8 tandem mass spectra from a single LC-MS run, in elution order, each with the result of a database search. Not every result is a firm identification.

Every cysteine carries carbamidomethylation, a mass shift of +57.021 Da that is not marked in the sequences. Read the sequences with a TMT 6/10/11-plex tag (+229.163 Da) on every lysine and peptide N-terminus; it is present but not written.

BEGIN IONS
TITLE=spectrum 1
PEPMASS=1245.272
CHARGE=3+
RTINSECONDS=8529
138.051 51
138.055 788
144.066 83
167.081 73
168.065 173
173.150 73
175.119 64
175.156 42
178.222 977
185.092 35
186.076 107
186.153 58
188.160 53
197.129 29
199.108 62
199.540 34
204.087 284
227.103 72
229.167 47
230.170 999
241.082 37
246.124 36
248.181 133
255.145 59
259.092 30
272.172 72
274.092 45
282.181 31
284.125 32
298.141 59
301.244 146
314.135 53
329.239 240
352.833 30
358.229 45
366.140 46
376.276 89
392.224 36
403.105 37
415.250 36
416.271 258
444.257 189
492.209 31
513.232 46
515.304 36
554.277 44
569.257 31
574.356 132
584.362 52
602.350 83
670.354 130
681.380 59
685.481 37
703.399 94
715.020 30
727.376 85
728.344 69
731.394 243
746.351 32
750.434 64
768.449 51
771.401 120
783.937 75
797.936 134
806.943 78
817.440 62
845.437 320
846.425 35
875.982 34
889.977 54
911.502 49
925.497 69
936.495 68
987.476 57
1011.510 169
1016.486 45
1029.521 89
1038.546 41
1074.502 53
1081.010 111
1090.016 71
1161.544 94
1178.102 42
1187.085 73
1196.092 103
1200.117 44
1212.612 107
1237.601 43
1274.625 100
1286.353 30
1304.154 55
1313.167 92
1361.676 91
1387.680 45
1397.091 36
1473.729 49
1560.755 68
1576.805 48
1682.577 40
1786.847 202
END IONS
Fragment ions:
- y1 +R, 175.119
- y2 +P, 272.172
- y4 +AT, 444.257
- y6 +PE, 670.354
- y7 +T, 771.401
- y9 +SE, 987.476
- y10 +S, 1074.502
- y11 +S, 1161.544
- y12 +L, 1274.625
- y14 +AQ, 1473.729
- y15 +S, 1560.755
- y17 +PE, 1786.847
- y21++, 1200.117
- y23++ +PE, 1313.167
- b1 +V, 329.239
- b2 +S, 416.271
- b3 +W, 602.350
- b4 +E, 731.394
- b5 +N, 845.437
- y2-NH3, 255.145
- y23-H2O++, 1304.154
- b7-H3PO4, 1011.510
- b9-H3PO4, 1237.601
- b10-H3PO4++, 797.936
- b12-H3PO4++, 889.977
- b13-H3PO4++, 925.497
- b15-H3PO4++, 1038.546
- a1, 301.244
- a3, 574.356
- a4, 703.399
- a5, 817.440
- prec-H3PO4+++, 1212.612
- int(APE), 298.141
- int(PES), 314.135
- int(PESAQ), 513.232
- int(PSAPES), 569.257
- int(PEK), 584.362
- int(PEKPS), 768.449
- tag ion, 230.170
Top hit: VSWENPS(ph)PEKPSAPESAQLSSSETPEATPR (confidence 95%)
Bond coverage: 19 of 29; Protein: Pleckstrin homology domain-containing family O member 2 (Plekho2, Q8K124); Location: 273-302; Taxon: Mus musculus; Precursor neutral mass: 3732.794 Da

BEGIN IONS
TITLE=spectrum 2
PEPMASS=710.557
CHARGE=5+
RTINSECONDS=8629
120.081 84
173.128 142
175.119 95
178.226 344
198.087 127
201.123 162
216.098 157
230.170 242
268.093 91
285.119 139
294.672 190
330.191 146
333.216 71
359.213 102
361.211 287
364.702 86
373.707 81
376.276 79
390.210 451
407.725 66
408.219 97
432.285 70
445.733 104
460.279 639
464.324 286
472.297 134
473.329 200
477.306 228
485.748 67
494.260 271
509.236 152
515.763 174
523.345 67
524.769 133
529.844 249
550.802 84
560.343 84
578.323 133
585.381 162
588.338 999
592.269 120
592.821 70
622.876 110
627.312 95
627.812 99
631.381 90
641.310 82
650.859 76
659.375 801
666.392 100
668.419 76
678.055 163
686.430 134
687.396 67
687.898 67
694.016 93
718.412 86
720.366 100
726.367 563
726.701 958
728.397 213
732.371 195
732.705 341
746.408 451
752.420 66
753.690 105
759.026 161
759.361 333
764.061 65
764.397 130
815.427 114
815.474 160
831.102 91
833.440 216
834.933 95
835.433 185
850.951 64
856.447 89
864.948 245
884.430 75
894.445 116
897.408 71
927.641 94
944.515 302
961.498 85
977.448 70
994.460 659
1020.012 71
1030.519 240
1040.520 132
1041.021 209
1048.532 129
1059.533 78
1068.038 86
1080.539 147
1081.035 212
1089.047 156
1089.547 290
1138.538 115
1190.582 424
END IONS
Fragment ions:
- y1 +R, 175.119
- y3 +QS, 390.210
- y5 +SD, 592.269
- y8 +SAF, 897.408
- y9 +P, 994.460
- y11 +PV, 1190.582
- y20+++, 759.026
- b1 +M, 361.211
- b2 +V, 460.279
- b3 +Q, 588.338
- b4 +A, 659.375
- b5 +S, 746.408
- b6 +S, 833.440
- b7 +Q, 961.498
- b8 +S, 1048.532
- y15-H3PO4++, 834.933
- y19-H3PO4++, 1040.520
- y20-H3PO4++, 1089.047
- b5-H2O, 728.397
- b6-H2O, 815.427
- a1, 333.216
- a2, 432.285
- a3, 560.343
- a4, 631.381
- a5, 718.412
- int(PPAQD), 509.236
- imm. F, 120.081
- tag ion, 230.170
- y20+++ isotope, 759.361
- y15-H3PO4++ isotope, 835.433
- y19-H3PO4++ isotope, 1041.021
- y20-H3PO4++ isotope, 1089.547
Top hit: MVQASSQSLLPPAQDRPRS(ph)PVPSAFSDQSR (confidence 99%)
Bond coverage: 15 of 29; Protein: Serine/arginine repetitive matrix protein 2 (Srrm2, Q8BTI8); Location: 2386-2415; Taxon: Mus musculus; Precursor neutral mass: 3547.749 Da

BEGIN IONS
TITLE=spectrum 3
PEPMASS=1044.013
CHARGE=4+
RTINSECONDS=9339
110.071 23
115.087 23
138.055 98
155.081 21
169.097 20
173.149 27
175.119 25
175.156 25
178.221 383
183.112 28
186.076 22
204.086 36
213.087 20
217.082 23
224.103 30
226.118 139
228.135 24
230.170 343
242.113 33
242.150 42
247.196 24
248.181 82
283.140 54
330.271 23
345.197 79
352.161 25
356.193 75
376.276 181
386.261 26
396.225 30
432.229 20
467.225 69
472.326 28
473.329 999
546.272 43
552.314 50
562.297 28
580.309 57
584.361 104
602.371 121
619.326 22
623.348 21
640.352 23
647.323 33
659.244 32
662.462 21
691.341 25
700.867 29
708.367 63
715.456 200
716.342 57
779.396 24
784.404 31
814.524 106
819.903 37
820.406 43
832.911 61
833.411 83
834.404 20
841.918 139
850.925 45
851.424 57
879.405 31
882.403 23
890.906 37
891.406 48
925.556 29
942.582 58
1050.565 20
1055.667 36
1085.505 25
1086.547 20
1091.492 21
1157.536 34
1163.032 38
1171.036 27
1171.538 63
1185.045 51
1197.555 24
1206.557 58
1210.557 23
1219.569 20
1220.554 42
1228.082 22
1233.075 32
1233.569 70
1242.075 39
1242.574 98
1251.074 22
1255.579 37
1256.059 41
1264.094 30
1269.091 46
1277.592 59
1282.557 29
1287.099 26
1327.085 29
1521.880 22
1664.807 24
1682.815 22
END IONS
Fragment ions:
- y1 +K, 376.276
- y2 +P, 473.329
- y3 +E, 602.371
- y4 +L, 715.456
- y5 +V, 814.524
- y6 +Q, 942.582
- y7 +L, 1055.667
- y12, 1521.880
- b1 +D, 345.197
- b2 +S, 432.229
- b3 +N, 546.272
- b4 +T, 647.323
- b11++, 890.906
- y3-H2O, 584.361
- y6-NH3, 925.556
- b5-H3PO4, 716.342
- b6-H3PO4, 879.405
- b10-H3PO4++, 784.404
- b11-H3PO4, 1682.815
- b11-H3PO4++, 841.918
- b17-H3PO4++, 1171.036
- b18-H3PO4++, 1206.557
- b19-H3PO4++, 1242.075
- b19-NH3++, 1282.557
- b20-H3PO4++, 1277.592
- a4, 619.326
- int(GP), 155.081
- int(AP), 169.097
- int(DP), 213.087
- int(PSG-H2O), 224.103
- int(PQ), 226.118
- int(QV), 228.135
- int(PSG), 242.113
- int(QL), 242.150
- int(GPQ), 283.140
- int(GPQL), 396.225
- int(PSGPQ), 467.225
- int(PSGPQL), 580.309
- int(PSCGQE), 659.244
- tag ion, 230.170
- b11++ isotope, 891.406
- b17-H3PO4++ isotope, 1171.538
- b19-H3PO4++ isotope, 1242.574
Top hit: DSNTS(ph)YTETKDPSCGQEAAAPSGPQLQVLEPK (confidence 75%) or DSNTSYT(ph)ETKDPSCGQEAAAPSGPQLQVLEPK (confidence 10%) or DSNTSYTET(ph)KDPSCGQEAAAPSGPQLQVLEPK (confidence 5%)
The peaks do not settle the modification site.
Protein: Apoptotic chromatin condensation inducer in the nucleus (Acin1, Q9JIX8); Location: 663-694; Taxon: Mus musculus; Precursor neutral mass: 4172.023 Da

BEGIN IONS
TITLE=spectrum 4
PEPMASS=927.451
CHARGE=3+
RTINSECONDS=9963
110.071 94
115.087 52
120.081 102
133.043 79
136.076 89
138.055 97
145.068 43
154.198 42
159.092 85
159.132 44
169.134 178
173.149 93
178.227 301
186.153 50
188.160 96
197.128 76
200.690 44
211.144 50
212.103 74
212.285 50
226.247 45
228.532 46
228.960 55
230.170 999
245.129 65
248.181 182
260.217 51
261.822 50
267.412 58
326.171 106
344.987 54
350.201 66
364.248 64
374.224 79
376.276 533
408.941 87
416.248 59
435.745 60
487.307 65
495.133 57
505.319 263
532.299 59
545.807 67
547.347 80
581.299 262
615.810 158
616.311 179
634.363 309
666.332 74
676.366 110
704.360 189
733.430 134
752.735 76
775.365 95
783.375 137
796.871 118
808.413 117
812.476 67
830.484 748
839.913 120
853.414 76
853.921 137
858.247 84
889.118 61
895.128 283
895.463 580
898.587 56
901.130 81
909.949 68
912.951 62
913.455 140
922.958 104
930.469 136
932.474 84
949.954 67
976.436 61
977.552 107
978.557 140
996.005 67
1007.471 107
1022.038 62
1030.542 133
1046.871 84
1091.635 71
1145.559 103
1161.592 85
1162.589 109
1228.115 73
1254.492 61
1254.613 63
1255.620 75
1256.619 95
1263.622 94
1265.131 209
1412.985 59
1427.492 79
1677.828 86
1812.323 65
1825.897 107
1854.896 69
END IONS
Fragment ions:
- y1 +K, 376.276
- y2 +E, 505.319
- y3 +E, 634.363
- y4 +V, 733.430
- y5 +P, 830.484
- y6 +F, 977.552
- y9++ +TCL, 676.366
- b2 +GS, 374.224
- b5 +CGL, 704.360
- b9, 1161.592
- b9++, 581.299
- y2-H2O, 487.307
- y5-H2O, 812.476
- b7-NH3, 930.469
- b10-H3PO4++, 615.810
- b11-H3PO4++, 666.332
- b13-H3PO4++, 796.871
- b14-H3PO4++, 853.414
- int(PVE), 326.171
- imm. F, 120.081
- imm. C(cam), 133.043
- tag ion, 230.170
- b10-H3PO4++ isotope, 616.311
- b14-H3PO4++ isotope, 853.921
- b9 isotope, 1162.589
Top hit: GSCGLSRVDS(ph)TTCLFPVEEK (confidence 95%)
Bond coverage: 10 of 19; Protein: Glutamine--fructose-6-phosphate aminotransferase [isomerizing] 1 (Gfpt1, P47856); Location: 250-269; Taxon: Mus musculus; Precursor neutral mass: 2779.331 Da

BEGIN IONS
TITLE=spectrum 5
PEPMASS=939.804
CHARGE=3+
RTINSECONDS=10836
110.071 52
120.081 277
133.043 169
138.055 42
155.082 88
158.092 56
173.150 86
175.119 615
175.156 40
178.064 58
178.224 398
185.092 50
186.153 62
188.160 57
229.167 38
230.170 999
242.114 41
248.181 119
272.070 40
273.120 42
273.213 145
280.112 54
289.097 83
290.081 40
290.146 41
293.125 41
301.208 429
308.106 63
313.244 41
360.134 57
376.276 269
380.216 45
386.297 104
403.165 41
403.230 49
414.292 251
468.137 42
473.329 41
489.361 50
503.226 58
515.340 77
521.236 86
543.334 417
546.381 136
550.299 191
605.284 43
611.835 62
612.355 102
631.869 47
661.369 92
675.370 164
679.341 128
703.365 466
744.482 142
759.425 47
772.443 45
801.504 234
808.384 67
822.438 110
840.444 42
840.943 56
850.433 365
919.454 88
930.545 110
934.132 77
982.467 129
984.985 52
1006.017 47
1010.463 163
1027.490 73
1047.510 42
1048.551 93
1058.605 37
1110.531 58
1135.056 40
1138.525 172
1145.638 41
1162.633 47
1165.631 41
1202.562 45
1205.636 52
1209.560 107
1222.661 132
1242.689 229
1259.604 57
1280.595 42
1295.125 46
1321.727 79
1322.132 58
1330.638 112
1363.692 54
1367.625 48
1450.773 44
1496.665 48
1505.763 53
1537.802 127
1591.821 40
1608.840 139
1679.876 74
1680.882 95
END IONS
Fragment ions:
- y1 +R, 175.119
- y2 +D, 290.146
- y3 +L, 403.230
- y4 +F, 550.299
- y5 +E, 679.341
- y6 +E, 808.384
- y7 +K, 1165.631
- y8 +G, 1222.661
- y8++, 611.835
- y9 +V, 1321.727
- y9++, 661.369
- y10 +E, 1450.773
- y11 +S, 1537.802
- y12 +A, 1608.840
- y13 +A, 1679.876
- y13++, 840.444
- y18++, 1202.562
- b1 +A, 301.208
- b2 +L, 414.292
- b3 +E, 543.334
- b4 +C, 703.365
- b5 +F, 850.433
- b6 +C, 1010.463
- b7 +Q, 1138.525
- b8 +A, 1209.560
- b9 +A, 1280.595
- b10 +S, 1367.625
- b11 +E, 1496.665
- y1-NH3, 158.092
- y2-NH3, 273.120
- y8-NH3, 1205.636
- y12-NH3, 1591.821
- a1, 273.213
- a2, 386.297
- a3, 515.340
- a4, 675.370
- a5, 822.438
- a6, 982.467
- a7, 1110.531
- prec-NH3+++, 934.132
- int(EC-H2O), 272.070
- int(CF-CO), 280.112
- int(CQ), 289.097
- int(EC), 290.081
- int(CF), 308.106
- int(CQA), 360.134
- int(LEC), 403.165
- int(CFC), 468.137
- imm. F, 120.081
- imm. C(cam), 133.043
- tag ion, 230.170
- y13++ isotope, 840.943
- y13 isotope, 1680.882
Top hit: ALECFCQAASEVGKEEFLDR (confidence 99%)
Bond coverage: 19 of 19; Protein: Nuclear pore complex protein Nup160 (Nup160, Q9Z0W3); Location: 892-911; Taxon: Mus musculus; Precursor neutral mass: 2816.390 Da

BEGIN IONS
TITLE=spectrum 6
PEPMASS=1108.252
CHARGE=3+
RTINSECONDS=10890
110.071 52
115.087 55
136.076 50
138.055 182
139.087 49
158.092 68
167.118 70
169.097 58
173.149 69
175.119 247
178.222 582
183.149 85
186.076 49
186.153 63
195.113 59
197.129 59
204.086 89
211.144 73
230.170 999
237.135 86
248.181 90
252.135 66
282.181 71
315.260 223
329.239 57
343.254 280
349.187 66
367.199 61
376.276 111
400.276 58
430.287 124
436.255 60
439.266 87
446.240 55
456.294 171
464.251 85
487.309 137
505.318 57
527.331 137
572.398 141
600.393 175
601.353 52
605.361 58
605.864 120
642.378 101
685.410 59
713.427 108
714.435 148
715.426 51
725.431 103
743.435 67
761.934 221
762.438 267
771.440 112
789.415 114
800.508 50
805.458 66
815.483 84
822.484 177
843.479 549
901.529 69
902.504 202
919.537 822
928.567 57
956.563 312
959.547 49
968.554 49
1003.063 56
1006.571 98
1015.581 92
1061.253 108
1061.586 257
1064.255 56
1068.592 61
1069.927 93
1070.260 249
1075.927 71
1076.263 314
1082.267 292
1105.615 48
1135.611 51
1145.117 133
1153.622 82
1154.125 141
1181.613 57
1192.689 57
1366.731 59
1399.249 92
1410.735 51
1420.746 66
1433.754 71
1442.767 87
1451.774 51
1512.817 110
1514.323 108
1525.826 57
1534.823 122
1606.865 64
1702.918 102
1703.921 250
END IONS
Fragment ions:
- y1 +R, 175.119
- y4 +PLA, 456.294
- y5 +A, 527.331
- y7 +PT, 725.431
- y8 +P, 822.484
- y9 +P, 919.537
- y10 +S, 1006.571
- y17, 1702.918
- b1 +L, 343.254
- b2 +S, 430.287
- b3 +G, 487.309
- b4 +I, 600.393
- b5 +N, 714.435
- b6 +E, 843.479
- b7 +I, 956.563
- b9++ +PR, 605.361
- y1-NH3, 158.092
- y4-NH3, 439.266
- y8-NH3, 805.458
- y9-H2O, 901.529
- y9-NH3, 902.504
- b9-NH3, 1192.689
- b12-H3PO4++, 761.934
- b20-H3PO4++, 1153.622
- b28-H3PO4++, 1525.826
- a1, 315.260
- a4, 572.398
- a6, 815.483
- a7, 928.567
- int(APL), 282.181
- int(PPTA), 367.199
- int(PPPTA), 464.251
- tag ion, 230.170
- b12-H3PO4++ isotope, 762.438
- b20-H3PO4++ isotope, 1154.125
Top hit: LSGINEIPRPFS(ph)PPVTSNTSPPPTAPLAR (confidence 98%)
Bond coverage: 16 of 28; Protein: F-BAR domain only protein 2 (Fcho2, Q3UQN2); Location: 476-504; Taxon: Mus musculus; Precursor neutral mass: 3321.734 Da

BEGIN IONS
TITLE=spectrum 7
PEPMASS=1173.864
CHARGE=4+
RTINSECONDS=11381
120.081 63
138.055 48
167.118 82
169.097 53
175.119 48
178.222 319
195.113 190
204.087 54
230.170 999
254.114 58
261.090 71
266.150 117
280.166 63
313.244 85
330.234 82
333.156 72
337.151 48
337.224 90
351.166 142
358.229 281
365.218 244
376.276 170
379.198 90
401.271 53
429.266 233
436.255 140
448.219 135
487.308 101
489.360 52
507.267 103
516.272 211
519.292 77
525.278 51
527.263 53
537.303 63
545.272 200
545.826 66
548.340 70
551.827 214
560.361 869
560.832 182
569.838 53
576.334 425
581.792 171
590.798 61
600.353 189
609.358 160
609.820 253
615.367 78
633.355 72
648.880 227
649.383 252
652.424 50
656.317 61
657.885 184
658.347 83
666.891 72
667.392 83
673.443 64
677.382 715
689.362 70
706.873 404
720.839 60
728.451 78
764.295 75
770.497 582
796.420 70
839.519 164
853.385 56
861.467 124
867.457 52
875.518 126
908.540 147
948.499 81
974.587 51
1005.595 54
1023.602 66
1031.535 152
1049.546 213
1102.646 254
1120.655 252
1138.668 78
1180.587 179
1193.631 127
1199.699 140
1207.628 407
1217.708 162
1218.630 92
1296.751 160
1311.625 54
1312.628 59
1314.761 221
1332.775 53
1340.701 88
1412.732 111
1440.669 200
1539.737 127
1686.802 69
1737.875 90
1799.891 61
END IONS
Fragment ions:
- y1 +K, 376.276
- y3 +PS, 560.361
- y4 +L, 673.443
- y4++, 337.224
- y5 +P, 770.497
- y9, 1218.630
- y9++, 609.820
- y10++ +P, 658.347
- y11 +P, 1412.732
- y11++, 706.873
- b1 +Q, 358.229
- b2 +A, 429.266
- b3 +F, 576.334
- b4 +T, 677.382
- b6 +PS, 861.467
- b7 +S, 948.499
- b8 +T, 1049.546
- b9 +M, 1180.587
- b10 +M, 1311.625
- b11 +E, 1440.669
- b12 +V, 1539.737
- b13 +F, 1686.802
- b14 +L, 1799.891
- b17++ +QEK, 1207.628
- y6-H3PO4, 839.519
- y8-H3PO4, 1023.602
- y9-H3PO4, 1120.655
- y9-H3PO4++, 560.832
- y10-H3PO4, 1217.708
- y10-H3PO4++, 609.358
- y11-H3PO4, 1314.761
- y11-H3PO4++, 657.885
- b8-H2O, 1031.535
- a1, 330.234
- a2, 401.271
- a3, 548.340
- a4, 649.383
- int(PP-CO), 167.118
- int(PA), 169.097
- int(PP), 195.113
- int(ME), 261.090
- int(PPA), 266.150
- int(PPAV), 365.218
- int(PPPS), 379.198
- int(PPAVA), 436.255
- int(EK), 487.308
- int(PPAVAT), 537.303
- int(QEK), 615.367
- int(LQEK), 728.451
- imm. F, 120.081
- tag ion, 230.170
- b10 isotope, 1312.628
Top hit: QAFTPSSTMMEVFLQEKPPAVATSTAAPPPPSS(ph)PLPSK (confidence 95%) or QAFTPSSTMMEVFLQEKPPAVATSTAAPPPPS(ph)SPLPSK (confidence 5%)
The peaks do not settle the modification site.
Bond coverage: 21 of 37; Precursor neutral mass: 4691.427 Da

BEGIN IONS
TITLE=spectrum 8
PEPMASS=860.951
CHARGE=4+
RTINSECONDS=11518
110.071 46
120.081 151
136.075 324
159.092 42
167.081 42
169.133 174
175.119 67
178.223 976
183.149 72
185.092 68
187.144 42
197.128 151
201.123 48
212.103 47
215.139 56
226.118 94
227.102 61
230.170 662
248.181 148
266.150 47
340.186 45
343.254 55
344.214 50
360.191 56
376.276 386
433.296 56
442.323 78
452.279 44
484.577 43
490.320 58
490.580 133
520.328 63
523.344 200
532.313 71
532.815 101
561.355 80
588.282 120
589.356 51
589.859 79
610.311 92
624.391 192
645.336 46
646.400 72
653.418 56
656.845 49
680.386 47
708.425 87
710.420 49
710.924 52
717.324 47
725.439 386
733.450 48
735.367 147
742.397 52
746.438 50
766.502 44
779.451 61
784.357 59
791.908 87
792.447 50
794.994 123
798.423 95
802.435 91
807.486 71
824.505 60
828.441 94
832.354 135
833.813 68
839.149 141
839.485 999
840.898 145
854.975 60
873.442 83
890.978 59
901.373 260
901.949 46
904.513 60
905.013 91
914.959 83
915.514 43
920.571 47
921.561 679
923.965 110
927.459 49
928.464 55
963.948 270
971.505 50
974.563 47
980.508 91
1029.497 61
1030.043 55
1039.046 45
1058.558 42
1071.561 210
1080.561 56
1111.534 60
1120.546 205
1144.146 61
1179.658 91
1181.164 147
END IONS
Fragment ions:
- y1 +K, 376.276
- y2 +F, 523.344
- y3 +T, 624.391
- y4 +T, 725.439
- y5 +V, 824.505
- y6 +P, 921.561
- b1 +N, 344.214
- b3 +ED, 588.282
- b4 +E, 717.324
- b5 +D, 832.354
- b9++, 784.357
- b10++ +L, 840.898
- b13++ +YTL, 1029.497
- y5-NH3, 807.486
- y6-H2O++, 452.279
- b6-H3PO4, 901.373
- b9-H3PO4++, 735.367
- b10-H3PO4++, 791.908
- b11-H3PO4++, 873.442
- b12-H3PO4++, 923.965
- b12-H2O++, 963.948
- b13-H3PO4++, 980.508
- b14-H3PO4++, 1030.043
- b15-H3PO4++, 1080.561
- b15-H2O++, 1120.546
- int(YVP), 360.191
- imm. F, 120.081
- imm. Y, 136.075
- tag ion, 230.170
Top hit: NEDEDS(ph)PNKLYTLVTYVPVTTFK (confidence 99%)
Bond coverage: 13 of 22; Protein: Large ribosomal subunit protein eL31 (Rpl31, P62900); Location: 93-115; Taxon: Mus musculus; Precursor neutral mass: 3439.775 Da

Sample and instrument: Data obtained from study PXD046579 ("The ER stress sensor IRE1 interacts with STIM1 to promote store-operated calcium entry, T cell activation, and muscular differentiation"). Taxon: Mus musculus. Lysis, trypsin digestion, TMT labelling, pooling, Fe-NTA phosphopeptide enrichment; nanoLC C18 180 min gradient on Orbitrap Fusion Lumos, DDA with HCD MS2 in Orbitrap. Sample details: strain: mouse embryonic fibroblasts; material: cells; medium: 25 mM glucose medium; extract: Fe-NTA phosphopeptide enrichment; mixed genotypes: IRE1 knockout and IRE1 knockout with IRE1-HA re-expression. enzyme=trypsin. Mass spectrometer: Orbitrap Fusion Lumos. Fragmentation method: HCD.